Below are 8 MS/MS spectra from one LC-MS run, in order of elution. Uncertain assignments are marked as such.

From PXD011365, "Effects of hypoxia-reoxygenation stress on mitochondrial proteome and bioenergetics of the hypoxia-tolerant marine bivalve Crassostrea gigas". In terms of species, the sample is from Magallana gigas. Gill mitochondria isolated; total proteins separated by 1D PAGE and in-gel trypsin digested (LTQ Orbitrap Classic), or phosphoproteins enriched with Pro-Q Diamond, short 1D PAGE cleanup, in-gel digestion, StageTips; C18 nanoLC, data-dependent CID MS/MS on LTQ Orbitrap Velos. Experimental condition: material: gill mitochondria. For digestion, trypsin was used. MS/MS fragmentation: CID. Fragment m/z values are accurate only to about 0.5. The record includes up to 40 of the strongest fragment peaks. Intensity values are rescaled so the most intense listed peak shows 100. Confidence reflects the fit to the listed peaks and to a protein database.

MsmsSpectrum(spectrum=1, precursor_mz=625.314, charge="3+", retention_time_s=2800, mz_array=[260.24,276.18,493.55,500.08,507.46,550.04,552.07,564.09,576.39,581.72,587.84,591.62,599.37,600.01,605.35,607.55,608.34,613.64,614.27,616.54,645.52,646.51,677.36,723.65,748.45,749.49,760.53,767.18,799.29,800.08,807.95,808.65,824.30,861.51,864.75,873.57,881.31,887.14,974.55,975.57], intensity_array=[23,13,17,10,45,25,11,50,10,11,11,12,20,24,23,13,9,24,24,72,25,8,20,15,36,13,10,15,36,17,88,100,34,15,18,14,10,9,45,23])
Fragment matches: 260.24 [y2], 576.39 [y5], 677.36 [y6], 748.45 [y7], 861.51 [y8], 500.08 [y9++], 723.65 [y12++], 767.18 [y13++], 824.30 [y14++], 881.31 [y15++], 587.84 [y15+++], 507.46 [b8++], 564.09 [b9++], 599.37 [b10++], 807.95 [b14++], 864.75 [b15++], 581.72 [y10++ or y15-H2O+++], 749.49 [y7 13C]
Candidates, best first: {"LNNSHFYHLATSNDLK": "very strong"}
Matched intensity: 44% | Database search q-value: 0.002 | Neutral mass: 1872.920 Da | Specificity: one end was not made by the enzyme

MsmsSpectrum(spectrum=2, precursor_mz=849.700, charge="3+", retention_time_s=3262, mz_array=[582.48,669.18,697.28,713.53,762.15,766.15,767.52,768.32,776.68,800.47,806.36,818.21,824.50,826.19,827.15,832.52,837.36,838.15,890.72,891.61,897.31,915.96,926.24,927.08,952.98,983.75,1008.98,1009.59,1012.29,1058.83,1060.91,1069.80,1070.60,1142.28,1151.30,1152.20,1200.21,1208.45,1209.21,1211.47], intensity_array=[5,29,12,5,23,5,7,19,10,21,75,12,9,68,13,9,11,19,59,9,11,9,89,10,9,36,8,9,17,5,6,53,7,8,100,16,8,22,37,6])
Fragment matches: 697.28 [y6], 768.32 [y7], 897.31 [y8], 1211.47 [y10], 766.15 [y12++], 832.52 [b7], 762.15 [b12++], 826.19 [b13++], 890.72 [b14++], 926.24 [b15++], 983.75 [b16++], 1012.29 [b17++], 1069.80 [b18++], 713.53 [b18+++], 1151.30 [b19++], 1208.45 [b20++], 806.36 [b20+++], 669.18 [b11++ or b17-H2O+++]
Candidates, best first: {"GPYREDNNAYRWQEAN(+0.98)GDYDL": "moderate", "GPYREDNN(+0.98)AYRWQEANGDYDL": "very weak", "GPYREDN(+0.98)NAYRWQEANGDYDL": "very weak"}
Neutral mass: 2546.078 Da

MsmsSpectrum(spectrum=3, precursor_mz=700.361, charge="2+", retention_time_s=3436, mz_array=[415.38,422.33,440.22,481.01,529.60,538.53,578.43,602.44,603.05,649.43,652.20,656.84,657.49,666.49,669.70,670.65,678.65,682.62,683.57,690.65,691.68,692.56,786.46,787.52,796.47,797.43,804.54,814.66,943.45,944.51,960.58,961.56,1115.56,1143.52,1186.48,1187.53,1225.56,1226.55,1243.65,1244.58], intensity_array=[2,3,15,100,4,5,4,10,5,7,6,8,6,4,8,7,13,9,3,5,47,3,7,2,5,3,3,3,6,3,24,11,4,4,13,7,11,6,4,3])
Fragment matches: 666.49 [y5], 960.58 [y7], 481.01 [y7++], 602.44 [y10++], 440.22 [b5], 1225.56 [b11], 415.38 [y3-NH3], 578.43 [y4-NH3], 649.43 [y5-NH3], 796.47 [y6-NH3], 943.45 [y7-NH3], 1115.56 [y9-NH3], 1186.48 [y10-NH3], 422.33 [b5-H2O], 691.68 [prec-H2O++], 944.51 [y7-NH3 13C], 961.56 [y7 13C], 1187.53 [y10-NH3 13C], 1226.55 [b11 13C]
Candidates, best first: {"PVAGDFFAYTRR": "very strong"}
Matched intensity: 72% | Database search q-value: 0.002 | Neutral mass: 1398.707 Da | Specificity: one end was not made by the enzyme

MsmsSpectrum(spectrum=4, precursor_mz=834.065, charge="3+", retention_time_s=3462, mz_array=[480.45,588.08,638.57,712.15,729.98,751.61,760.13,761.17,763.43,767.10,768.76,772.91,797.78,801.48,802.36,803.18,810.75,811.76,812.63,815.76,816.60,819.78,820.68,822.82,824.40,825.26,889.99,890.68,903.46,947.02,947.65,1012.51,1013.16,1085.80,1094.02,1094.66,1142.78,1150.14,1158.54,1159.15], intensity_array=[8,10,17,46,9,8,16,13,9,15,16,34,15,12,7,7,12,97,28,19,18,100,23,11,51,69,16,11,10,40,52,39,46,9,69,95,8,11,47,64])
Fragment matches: 480.45 [y9++], 588.08 [y11++], 638.57 [y12++], 712.15 [y13++], 768.76 [y14++], 889.99 [y16++], 947.02 [y17++], 1012.51 [y18++], 1094.02 [y19++], 729.98 [y19+++], 1158.54 [y20++], 772.91 [y20+++], 810.75 [y21+++], 819.78 [b14-H2O++], 1085.80 [b19++ or y19-NH3++]
Candidates, best first: {"ALEYMNDQIFTSQN(+0.98)GARNDAIK": "moderate", "ALEYMNDQIFTSQNGARN(+0.98)DAIK": "very weak"}
Neutral mass: 2499.173 Da

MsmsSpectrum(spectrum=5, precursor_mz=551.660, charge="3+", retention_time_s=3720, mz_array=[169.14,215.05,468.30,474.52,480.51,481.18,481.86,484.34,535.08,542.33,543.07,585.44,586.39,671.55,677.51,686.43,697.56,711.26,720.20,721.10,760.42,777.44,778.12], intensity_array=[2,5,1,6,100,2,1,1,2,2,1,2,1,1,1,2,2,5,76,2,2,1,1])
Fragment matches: 585.44 [y5], 686.43 [y6], 720.20 [y13++], 480.51 [y13+++], 215.05 [b2], 586.39 [y5 13C]
Candidates, best first: {"VDPGKPLFLTPLVEK": "strong"}
Matched intensity: 85% | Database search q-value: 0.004 | Neutral mass: 1651.958 Da | Specificity: one end was not made by the enzyme

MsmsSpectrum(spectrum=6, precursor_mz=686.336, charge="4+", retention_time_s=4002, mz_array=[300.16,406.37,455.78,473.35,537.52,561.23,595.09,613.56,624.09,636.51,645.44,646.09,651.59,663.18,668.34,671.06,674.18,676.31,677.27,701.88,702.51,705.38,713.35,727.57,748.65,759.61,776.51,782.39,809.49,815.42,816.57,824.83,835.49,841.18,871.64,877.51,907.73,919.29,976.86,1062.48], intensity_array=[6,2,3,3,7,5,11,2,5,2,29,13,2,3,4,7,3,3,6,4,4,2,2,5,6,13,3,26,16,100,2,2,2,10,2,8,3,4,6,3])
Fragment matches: 473.35 [y5], 406.37 [y8++], 455.78 [y9++], 595.09 [y11++], 701.88 [y13++], 759.61 [y14++], 841.18 [y15++], 782.39 [y21+++], 815.42 [y22+++], 300.16 [b2], 1062.48 [b9], 727.57 [b12++], 835.49 [b14++], 645.44 [y12++ or b5-H2O]
Candidates, best first: {"IWVTYKN(+0.98)GVYDITDYVSNHPGGSR": "strong"}
Matched intensity: 64% | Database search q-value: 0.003 | Neutral mass: 2741.315 Da

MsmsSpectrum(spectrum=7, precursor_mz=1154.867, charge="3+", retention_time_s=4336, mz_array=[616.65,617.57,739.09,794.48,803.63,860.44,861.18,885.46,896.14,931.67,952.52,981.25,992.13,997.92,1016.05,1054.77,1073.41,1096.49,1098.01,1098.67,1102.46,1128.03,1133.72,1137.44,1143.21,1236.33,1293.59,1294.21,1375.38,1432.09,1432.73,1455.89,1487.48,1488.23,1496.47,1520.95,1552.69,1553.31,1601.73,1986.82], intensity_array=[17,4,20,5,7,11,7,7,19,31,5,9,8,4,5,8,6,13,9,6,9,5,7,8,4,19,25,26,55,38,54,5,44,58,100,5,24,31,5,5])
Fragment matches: 885.46 [y8], 739.09 [y13++], 803.63 [y14++], 896.14 [y16++], 931.67 [y17++], 981.25 [y18++], 1054.77 [y19++], 1098.01 [y20++], 1236.33 [y22++], 1293.59 [y23++], 1375.38 [y24++], 1432.09 [y25++], 1496.47 [y26++], 997.92 [y26+++], 1552.69 [y27++], 1073.41 [y28+++], 1102.46 [y29+++], 1601.73 [b14], 1986.82 [b18], 616.65 [y5 or y11++], 860.44 [y15++ or b8-NH3]
Candidates, best first: {"ASSLIQNYDFESFVAANEPM(+15.99)PSYGPDSPERK": "strong"}
Matched intensity: 59% | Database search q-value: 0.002 | Neutral mass: 3461.579 Da | Specificity: one end was not made by the enzyme

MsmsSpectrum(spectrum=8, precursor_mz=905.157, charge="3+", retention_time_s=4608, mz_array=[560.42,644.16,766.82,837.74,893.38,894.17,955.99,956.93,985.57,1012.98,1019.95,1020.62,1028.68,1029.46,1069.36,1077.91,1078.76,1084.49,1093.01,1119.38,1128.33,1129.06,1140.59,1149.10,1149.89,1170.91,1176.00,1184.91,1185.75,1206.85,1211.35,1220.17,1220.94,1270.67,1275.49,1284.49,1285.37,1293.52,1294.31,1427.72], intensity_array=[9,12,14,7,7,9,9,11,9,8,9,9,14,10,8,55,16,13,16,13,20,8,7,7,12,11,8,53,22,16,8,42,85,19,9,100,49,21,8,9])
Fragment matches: 1093.01 [y20++], 1206.85 [y22++], 1270.67 [y24++], 985.57 [b10], 956.93 [b19++], 1077.91 [b21++], 1069.36 [b21-H2O++]
Candidates, best first: {"TAAGKVLEKSQTVVQDVASNQSNLPK isolated at M+1": "weak"}
Neutral mass: 2712.449 Da (M+1 peak)